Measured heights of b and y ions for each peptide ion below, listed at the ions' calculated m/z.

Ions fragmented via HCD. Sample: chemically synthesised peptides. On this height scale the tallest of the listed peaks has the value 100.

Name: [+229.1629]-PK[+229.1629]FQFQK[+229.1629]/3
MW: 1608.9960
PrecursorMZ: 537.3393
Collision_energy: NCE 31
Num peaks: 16
326.205 3 y3(2+)
342.744 31 b2(2+)
376.276 38 y1
416.278 39 b3(2+)
480.308 100 b4(2+)
504.334 40 y2
553.842 39 b5(2+)
617.871 31 b6(2+)
642.397 13 y6(2+)
651.403 68 y3
779.461 28 y4
831.549 3 b3
926.530 20 y5
959.608 8 b4
1106.676 6 b5
1234.735 4 b6

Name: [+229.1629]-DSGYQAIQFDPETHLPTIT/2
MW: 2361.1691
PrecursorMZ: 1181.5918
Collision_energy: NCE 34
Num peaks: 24
233.150 9 y2
334.197 3 y3
345.197 20 b1
431.250 34 y4
432.229 10 b2
489.251 11 b3
544.334 9 y5
652.314 24 b4
681.393 5 y6
780.373 48 b5
851.410 79 b6
909.928 34 b14(2+)
964.494 73 b7
966.470 25 b15(2+)
1008.536 11 y9
1014.997 1 b16(2+)
1065.521 5 b17(2+)
1092.552 44 b8
1122.063 2 b18(2+)
1239.621 21 b9
1354.648 100 b10
1580.743 8 b12
1681.791 9 b13
1818.850 2 b14

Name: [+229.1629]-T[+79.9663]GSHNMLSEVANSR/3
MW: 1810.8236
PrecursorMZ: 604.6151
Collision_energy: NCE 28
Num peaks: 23
175.119 5 y1
262.151 2 y2
346.652 16 b4(2+)
376.194 3 y3
403.673 100 b5(2+)
411.184 3 b1
447.231 17 y4
469.194 65 b6(2+)
525.736 23 b7(2+)
546.299 17 y5
555.238 2 b3
569.252 4 b8(2+)
629.304 3 y11(2+)
633.773 8 b9(2+)
675.342 15 y6
683.307 3 b10(2+)
692.297 5 b4
701.331 2 y13(2+)
762.374 65 y7
806.340 2 b5
875.458 29 y8
1006.499 9 y9
1120.542 4 y10

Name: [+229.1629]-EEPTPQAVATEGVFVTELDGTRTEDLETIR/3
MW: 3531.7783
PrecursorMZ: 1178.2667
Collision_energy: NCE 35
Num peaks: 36
175.119 29 y1
288.203 5 y2
359.213 30 b1
389.251 15 y3
488.255 64 b2
518.293 2 y4
585.308 6 b3
631.377 68 y5
645.836 100 y11(2+)
686.356 42 b4
746.404 8 y6
759.892 10 y13(2+)
875.447 7 y7
911.467 12 b6
976.495 9 y8
982.504 21 b7
998.005 3 y17(2+)
1076.050 10 y19(2+)
1081.573 20 b8
1140.571 4 y20(2+)
1152.610 12 b9
1191.095 6 y21(2+)
1226.614 14 y22(2+)
1253.657 5 b10
1276.148 5 y23(2+)
1290.665 22 y11
1311.667 9 y24(2+)
1382.700 8 b11
1424.222 21 y26(2+)
1439.722 5 b12
1451.711 14 b25(2+)
1523.272 31 y28(2+)
1538.790 7 b13
1572.775 4 b27(2+)
1587.794 6 y29(2+)
1679.841 5 b29(2+)

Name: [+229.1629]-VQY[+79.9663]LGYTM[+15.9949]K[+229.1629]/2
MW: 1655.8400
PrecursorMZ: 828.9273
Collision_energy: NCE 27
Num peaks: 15
329.239 100 b1
376.276 42 y1
457.297 32 b2
523.311 22 y2
624.359 21 y3
700.327 26 b3
787.422 22 y4
813.411 42 b4
844.444 34 y5
870.432 14 b5
957.528 12 y6
1033.496 17 b6
1134.543 8 b7
1200.557 11 y7
1328.616 16 y8

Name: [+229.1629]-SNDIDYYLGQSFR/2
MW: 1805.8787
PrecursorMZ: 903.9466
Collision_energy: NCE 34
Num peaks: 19
175.119 28 y1
317.202 19 b1
322.187 5 y2
409.219 8 y3
431.245 14 b2
546.272 100 b3
594.299 14 y5
659.356 18 b4
707.383 9 y6
774.383 97 b5
870.447 13 y7
937.446 37 b6
1033.510 87 y8
1100.510 31 b7
1148.537 18 y9
1213.594 14 b8
1261.621 52 y10
1270.615 8 b9
1490.691 12 y12

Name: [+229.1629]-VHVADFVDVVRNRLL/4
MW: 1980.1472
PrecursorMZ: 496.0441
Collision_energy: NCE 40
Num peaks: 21
233.652 28 b2(2+)
245.186 2 y2
283.187 6 b3(2+)
318.705 4 b4(2+)
329.239 61 b1
376.219 15 b5(2+)
401.287 1 y3
435.288 33 y7(2+)
449.753 1 b6(2+)
466.298 100 b2
492.801 6 y8(2+)
515.330 4 y4
542.335 7 y9(2+)
556.801 2 b8(2+)
565.366 3 b3
615.870 28 y10(2+)
673.383 20 y11(2+)
708.902 29 y12(2+)
751.430 4 b5
758.436 3 y13(2+)
984.595 1 y8

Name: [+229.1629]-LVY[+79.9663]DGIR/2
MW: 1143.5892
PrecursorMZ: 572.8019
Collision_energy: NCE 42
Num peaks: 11
175.119 68 y1
288.203 10 y2
343.254 39 b1
345.224 100 y3
442.323 32 b2
460.251 3 y4
685.352 8 b3
703.281 3 y5
800.379 29 b4
802.349 6 y6
857.401 24 b5

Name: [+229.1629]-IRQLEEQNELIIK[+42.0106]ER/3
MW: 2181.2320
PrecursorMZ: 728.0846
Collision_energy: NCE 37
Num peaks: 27
175.119 65 y1
250.181 12 b2(2+)
304.162 13 y2
314.211 7 b3(2+)
343.254 11 b1
370.753 5 b4(2+)
435.274 28 b5(2+)
474.267 37 y3
499.355 10 b2
499.795 39 b6(2+)
563.825 35 b7(2+)
587.351 70 y4
620.846 55 b8(2+)
685.367 100 b9(2+)
700.435 74 y5
741.909 48 b10(2+)
798.451 15 b11(2+)
813.519 50 y6
869.541 8 b5
942.562 16 y7
998.583 14 b6
1004.567 5 b14(2+)
1056.605 21 y8
1184.663 11 y9
1240.685 4 b8
1313.706 8 y10
1369.727 8 b9

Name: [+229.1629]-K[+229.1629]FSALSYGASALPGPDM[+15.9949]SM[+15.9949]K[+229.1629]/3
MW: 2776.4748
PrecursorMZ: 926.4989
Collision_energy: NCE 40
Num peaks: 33
294.218 2 b1(2+)
367.752 3 b2(2+)
376.276 22 y1
411.268 14 b3(2+)
446.786 31 b4(2+)
485.233 6 y6(2+)
503.328 39 b5(2+)
513.744 3 y7(2+)
523.311 5 y2
546.845 65 b6(2+)
562.270 8 y8(2+)
587.428 15 b1
610.343 8 y3
628.376 26 b7(2+)
656.887 100 b8(2+)
692.405 52 b9(2+)
734.497 6 b2
735.922 33 b10(2+)
757.379 3 y4
771.440 5 b11(2+)
821.529 11 b3
892.566 19 b4
969.458 2 y6
1005.650 20 b5
1026.480 2 y7
1092.682 17 b6
1123.532 5 y8
1255.745 5 b7
1312.767 9 b8
1383.804 6 b9
1470.836 7 b10
1541.873 4 b11
1654.957 1 b12